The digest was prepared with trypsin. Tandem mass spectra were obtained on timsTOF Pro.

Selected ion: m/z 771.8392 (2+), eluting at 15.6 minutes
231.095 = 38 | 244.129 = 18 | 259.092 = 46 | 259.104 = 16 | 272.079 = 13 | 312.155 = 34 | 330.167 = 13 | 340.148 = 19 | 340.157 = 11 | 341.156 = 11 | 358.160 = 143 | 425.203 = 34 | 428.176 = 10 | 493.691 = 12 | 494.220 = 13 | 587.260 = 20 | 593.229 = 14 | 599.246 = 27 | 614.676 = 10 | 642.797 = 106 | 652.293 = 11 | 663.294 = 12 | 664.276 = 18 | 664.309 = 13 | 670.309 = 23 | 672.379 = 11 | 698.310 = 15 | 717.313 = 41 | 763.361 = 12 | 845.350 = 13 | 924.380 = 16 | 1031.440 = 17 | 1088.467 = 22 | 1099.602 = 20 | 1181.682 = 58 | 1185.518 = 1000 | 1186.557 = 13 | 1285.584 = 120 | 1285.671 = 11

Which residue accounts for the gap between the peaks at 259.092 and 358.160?
Here the gap is 99.068, a match for valine (V) with its residue mass of 99.068.

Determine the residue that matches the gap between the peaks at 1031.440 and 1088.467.
Gap of 57.027 observed, consistent with residue mass 57.021 for glycine (G).

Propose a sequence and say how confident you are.
EEVPGWQEYYDK 0.99

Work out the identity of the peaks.
231.095,a2
244.129,y2-H2O
259.092,b2
330.167,a3
340.148,b3-H2O
358.160,b3
425.203,y3
494.220,b5-H2O
642.797,y10^2
698.310,b6
717.313,y5
1031.440,y7
1088.467,y8
1185.518,y9

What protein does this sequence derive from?
Elongation factor 2 (EFT1, P32324), residues 830 to 841.

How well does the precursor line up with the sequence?
Calculated m/z: 771.8410; error: -2.3 ppm.

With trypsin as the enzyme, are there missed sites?
There are none.

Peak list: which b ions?
b2, b3 and b6.